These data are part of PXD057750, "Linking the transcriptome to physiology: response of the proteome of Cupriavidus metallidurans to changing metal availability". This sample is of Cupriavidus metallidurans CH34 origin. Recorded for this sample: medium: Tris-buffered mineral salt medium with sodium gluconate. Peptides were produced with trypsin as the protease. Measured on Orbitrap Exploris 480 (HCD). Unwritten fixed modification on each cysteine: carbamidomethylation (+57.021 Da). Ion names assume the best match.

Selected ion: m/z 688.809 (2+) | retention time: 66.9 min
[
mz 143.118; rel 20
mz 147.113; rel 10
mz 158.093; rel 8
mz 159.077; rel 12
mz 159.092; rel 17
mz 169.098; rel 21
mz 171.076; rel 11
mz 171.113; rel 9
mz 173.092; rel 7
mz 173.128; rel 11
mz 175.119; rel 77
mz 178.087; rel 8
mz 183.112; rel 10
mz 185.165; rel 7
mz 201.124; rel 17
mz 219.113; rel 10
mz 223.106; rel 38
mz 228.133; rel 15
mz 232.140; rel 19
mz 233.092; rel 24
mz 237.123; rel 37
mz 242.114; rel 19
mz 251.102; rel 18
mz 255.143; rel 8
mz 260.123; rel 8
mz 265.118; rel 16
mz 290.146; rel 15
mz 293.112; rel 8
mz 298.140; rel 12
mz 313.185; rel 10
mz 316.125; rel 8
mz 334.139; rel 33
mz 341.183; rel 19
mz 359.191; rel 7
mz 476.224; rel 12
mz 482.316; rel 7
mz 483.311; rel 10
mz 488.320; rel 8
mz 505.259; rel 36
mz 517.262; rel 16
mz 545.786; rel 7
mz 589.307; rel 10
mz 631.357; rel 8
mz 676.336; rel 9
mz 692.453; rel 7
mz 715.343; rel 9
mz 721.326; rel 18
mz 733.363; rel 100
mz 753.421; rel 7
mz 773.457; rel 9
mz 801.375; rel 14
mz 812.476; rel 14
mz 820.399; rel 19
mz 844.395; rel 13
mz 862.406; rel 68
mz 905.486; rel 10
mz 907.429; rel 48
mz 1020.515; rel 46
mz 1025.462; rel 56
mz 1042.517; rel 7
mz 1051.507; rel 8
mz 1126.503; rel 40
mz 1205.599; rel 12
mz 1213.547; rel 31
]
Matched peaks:
ion	m/z
y1	175.119
y2	290.146
y3	476.224
y4	589.307
y5	676.336
y6	733.363
y7	862.406
y8	1025.462
y9	1126.503
y10	1213.547
b2	251.102
y1-NH3	158.093
y6-H2O	715.343
y7-H2O	844.395
b2-H2O	233.092
b3-H2O	334.139
a2	223.106
internal SL-CO	173.128
internal SL-H2O	183.112
internal SL	201.124
internal TY-CO	237.123
internal TY	265.118
internal YE	293.112
imm. W	159.092
Putative peptide: YSTYEGSLWDR
ID confidence: 99%
PTMs: none
Calculated mass: 1375.6044 Da
Matched intensity: 55%
Bonds covered: 10 of 10
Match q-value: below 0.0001
Taxon: Cupriavidus metallidurans
Observed mass: 1375.603 Da
Stretches of unproven order: none